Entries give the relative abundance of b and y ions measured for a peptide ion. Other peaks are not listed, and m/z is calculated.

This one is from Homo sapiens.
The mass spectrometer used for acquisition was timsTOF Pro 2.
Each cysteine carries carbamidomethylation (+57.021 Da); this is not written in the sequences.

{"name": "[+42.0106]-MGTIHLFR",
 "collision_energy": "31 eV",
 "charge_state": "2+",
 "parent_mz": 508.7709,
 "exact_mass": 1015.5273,
 "Mz": [322.187, 435.271, 572.330, 685.414, 786.462, 843.484],
 "int": [86, 66, 100, 42, 33, 74],
 "assignment": ["y2+", "y3+", "y4+", "y5+", "y6+", "y7+"]}

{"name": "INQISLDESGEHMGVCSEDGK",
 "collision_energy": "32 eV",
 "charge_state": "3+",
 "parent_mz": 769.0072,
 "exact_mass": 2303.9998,
 "Mz": [356.193, 556.309, 653.264, 696.780, 794.335, 875.356, 918.872, 975.414],
 "int": [100, 51, 8, 98, 39, 64, 98, 48],
 "assignment": ["b3+", "b5+", "y12++", "y13++", "y7+", "y16++", "y17++", "y18++"]}

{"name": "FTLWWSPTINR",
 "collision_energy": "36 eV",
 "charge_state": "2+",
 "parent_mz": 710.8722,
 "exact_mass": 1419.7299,
 "Mz": [249.123, 289.162, 362.207, 402.246, 503.294, 548.287, 600.346, 687.378, 734.366, 821.398, 873.458, 1059.537, 1172.621, 1246.625, 1273.669],
 "int": [14, 18, 31, 13, 13, 34, 68, 92, 12, 6, 100, 38, 22, 7, 13],
 "assignment": ["b2+", "y2+", "b3+", "y3+", "y4+", "b4+", "y5+", "y6+", "b5+", "b6+", "y7+", "y8+", "y9+", "b10+", "y10+"]}

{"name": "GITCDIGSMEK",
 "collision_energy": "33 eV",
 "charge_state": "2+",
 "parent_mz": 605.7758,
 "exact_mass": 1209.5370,
 "Mz": [494.228, 551.249, 664.333, 779.360, 939.391, 1040.439],
 "int": [29, 38, 46, 100, 58, 20],
 "assignment": ["y4+", "y5+", "y6+", "y7+", "y8+", "y9+"]}

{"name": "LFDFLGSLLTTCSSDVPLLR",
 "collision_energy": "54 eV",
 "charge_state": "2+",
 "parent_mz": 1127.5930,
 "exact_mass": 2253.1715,
 "Mz": [376.187, 498.340, 523.255, 597.408, 693.361, 780.393, 1248.625, 1361.709],
 "int": [100, 11, 69, 41, 28, 36, 48, 33],
 "assignment": ["b3+", "y4+", "b4+", "y5+", "b6+", "b7+", "y11+", "y12+"]}

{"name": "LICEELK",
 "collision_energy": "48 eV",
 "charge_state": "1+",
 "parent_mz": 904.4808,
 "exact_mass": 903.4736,
 "Mz": [389.239, 516.249, 518.282, 645.291, 678.313, 791.397],
 "int": [73, 33, 48, 100, 86, 25],
 "assignment": ["y3+", "b4+", "y4+", "b5+", "y5+", "y6+"]}

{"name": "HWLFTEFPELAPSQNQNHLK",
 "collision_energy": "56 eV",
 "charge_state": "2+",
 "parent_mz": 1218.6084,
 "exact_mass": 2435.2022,
 "Mz": [753.400, 814.388, 961.457, 1065.544, 1136.581],
 "int": [81, 70, 69, 100, 86],
 "assignment": ["y6+", "b6+", "b7+", "y9+", "y10+"]}

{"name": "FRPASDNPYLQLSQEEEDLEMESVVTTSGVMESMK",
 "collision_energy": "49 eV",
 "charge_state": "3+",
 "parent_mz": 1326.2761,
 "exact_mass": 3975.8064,
 "Mz": [494.228, 625.268, 645.317, 674.326, 701.859, 724.337, 781.358, 788.369, 868.390, 969.438, 1002.969, 1048.485, 1070.486, 1117.024, 1161.569, 1169.554, 1181.545, 1268.622, 1402.711, 1489.743, 1555.219],
 "int": [70, 56, 70, 60, 52, 48, 73, 61, 100, 88, 70, 49, 70, 76, 58, 47, 79, 39, 20, 47, 87],
 "assignment": ["y4+", "y5+", "b11++", "b6+", "b12++", "y6+", "y7+", "b7+", "y8+", "y9+", "b17++", "b9+", "y10+", "b19++", "b10+", "y11+", "b20++", "y12+", "b12+", "b13+", "b27++"]}